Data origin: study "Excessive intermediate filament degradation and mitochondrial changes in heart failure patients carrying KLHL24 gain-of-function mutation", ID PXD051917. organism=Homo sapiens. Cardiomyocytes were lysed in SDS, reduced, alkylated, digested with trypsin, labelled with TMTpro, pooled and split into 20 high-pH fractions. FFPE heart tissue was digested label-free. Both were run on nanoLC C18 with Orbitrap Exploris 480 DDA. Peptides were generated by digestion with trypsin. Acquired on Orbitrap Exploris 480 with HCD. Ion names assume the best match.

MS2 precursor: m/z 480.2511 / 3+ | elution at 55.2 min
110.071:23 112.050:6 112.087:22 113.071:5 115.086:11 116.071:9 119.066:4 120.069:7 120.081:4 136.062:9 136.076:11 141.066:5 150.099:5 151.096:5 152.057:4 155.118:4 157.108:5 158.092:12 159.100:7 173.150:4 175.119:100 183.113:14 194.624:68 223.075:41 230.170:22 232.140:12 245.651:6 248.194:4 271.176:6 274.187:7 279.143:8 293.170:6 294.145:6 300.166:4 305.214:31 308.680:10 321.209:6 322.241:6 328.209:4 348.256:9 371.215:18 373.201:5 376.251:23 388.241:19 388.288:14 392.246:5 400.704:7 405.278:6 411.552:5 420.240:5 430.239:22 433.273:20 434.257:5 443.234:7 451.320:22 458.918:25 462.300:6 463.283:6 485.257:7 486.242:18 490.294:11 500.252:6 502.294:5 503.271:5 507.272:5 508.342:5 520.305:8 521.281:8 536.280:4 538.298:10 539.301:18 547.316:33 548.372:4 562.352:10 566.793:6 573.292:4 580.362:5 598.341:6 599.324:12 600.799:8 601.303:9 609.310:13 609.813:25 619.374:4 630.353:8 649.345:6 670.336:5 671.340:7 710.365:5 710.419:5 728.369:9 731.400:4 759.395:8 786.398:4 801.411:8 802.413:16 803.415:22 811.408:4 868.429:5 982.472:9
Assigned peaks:
m/z 112.087: imm. R-NH3
m/z 157.108: y1-H2O
m/z 158.092: y1-NH3
m/z 175.119: y1
m/z 194.624: y3²⁺
m/z 300.166: y5-NH3²⁺
m/z 305.214: tag ion
m/z 308.680: y5²⁺
m/z 348.256: a1
m/z 371.215: y3-NH3
m/z 373.201: y6²⁺
m/z 376.251: b1
m/z 388.241: y3
m/z 458.918: p-CH4SO³⁺
m/z 462.300: a2
m/z 485.257: y4-H2O
m/z 486.242: y4-NH3
m/z 490.294: b2
m/z 503.271: y4
m/z 547.316: b3
m/z 598.341: y5-H2O
m/z 599.324: y5-NH3
m/z 630.353: b4-CH4SO
m/z 728.369: y6-NH3
m/z 759.395: b5-CH4SO
Plausible peptides:
- (tmtpro)-ANGM(ox)ELDGRR: 0.99
Mods: a TMTpro tag on the N-terminus and oxidation on M4
Calculated monoisotopic mass: 1437.7319 Da
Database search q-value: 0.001
Measured neutral mass: 1437.731 Da
Stretches of unproven order: G8-R9